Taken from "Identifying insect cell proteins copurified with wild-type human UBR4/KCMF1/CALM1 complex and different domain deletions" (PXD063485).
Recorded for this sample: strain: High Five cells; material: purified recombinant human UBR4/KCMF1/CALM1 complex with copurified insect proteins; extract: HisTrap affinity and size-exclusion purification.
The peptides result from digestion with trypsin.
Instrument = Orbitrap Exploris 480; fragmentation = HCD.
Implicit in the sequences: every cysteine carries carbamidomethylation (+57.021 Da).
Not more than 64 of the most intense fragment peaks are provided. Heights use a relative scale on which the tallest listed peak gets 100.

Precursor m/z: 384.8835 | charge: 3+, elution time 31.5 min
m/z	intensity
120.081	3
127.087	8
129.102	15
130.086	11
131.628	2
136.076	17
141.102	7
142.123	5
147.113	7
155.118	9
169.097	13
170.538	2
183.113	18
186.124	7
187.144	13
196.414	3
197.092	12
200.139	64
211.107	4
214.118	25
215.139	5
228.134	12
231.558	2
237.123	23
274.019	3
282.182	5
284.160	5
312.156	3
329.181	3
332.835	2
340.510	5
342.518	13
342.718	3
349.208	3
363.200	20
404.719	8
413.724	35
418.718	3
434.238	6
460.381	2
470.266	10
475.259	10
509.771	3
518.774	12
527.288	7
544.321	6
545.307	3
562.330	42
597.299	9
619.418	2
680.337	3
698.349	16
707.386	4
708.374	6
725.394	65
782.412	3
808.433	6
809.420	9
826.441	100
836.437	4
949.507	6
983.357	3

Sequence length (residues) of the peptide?
It contains 10 residues.

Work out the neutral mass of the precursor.
Take the m/z, subtract 1.00728, multiply what remains by 3, and you get 1151.629 Da.

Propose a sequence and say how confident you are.
VNITYGRTTK, probability 99%

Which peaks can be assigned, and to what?
147.11 y1, 349.21 y3, 562.33 y5, 725.39 y6, 363.20 y6²⁺, 826.44 y7, 413.72 y7²⁺, 470.27 y8²⁺, 527.29 y9²⁺, 214.12 b2, 129.10 y1-H2O, 130.09 y1-NH3, 544.32 y5-H2O, 545.31 y5-NH3, 707.39 y6-H2O, 808.43 y7-H2O, 809.42 y7-NH3, 404.72 y7-H2O²⁺, 518.77 y9-NH3²⁺, 197.09 b2-NH3, 186.12 a2, 187.14 int. IT-CO, 200.14 int. NI-CO, 215.14 int. IT, 228.13 int. NI, 329.18 int. NIT, 136.08 imm Y

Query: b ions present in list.
b2.

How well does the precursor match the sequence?
-1.0 ppm, based on a calculated m/z of 384.8839.

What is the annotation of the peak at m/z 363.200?
You are looking at y6²⁺ at m/z 363.200, which corresponds to the last 6 residues (YGRTTK), charge 2+.